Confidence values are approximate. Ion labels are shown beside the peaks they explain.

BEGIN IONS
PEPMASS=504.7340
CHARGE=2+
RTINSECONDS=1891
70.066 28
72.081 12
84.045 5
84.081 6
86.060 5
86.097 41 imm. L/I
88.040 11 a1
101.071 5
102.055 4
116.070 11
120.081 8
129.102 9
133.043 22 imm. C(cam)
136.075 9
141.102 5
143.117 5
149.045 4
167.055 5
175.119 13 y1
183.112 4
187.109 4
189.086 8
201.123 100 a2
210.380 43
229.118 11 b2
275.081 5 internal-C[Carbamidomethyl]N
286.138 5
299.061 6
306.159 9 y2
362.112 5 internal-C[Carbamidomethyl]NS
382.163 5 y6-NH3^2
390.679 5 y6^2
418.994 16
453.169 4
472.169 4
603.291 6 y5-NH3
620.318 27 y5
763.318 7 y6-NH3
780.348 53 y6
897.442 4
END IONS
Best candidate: DIC[Carbamidomethyl]NSIMR
Estimated confidence: very likely
Modifications: carbamidomethylation on C3; Precursor error: +0.6 ppm; Cleavages seen: 4 of 7; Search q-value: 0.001; Species: Dictyostelium discoideum; Measured neutral mass: 1007.453 Da

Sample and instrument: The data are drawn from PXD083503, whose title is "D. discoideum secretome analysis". Sample organism: Dictyostelium discoideum. For digestion, trypsin was used. Data acquired on Q Exactive.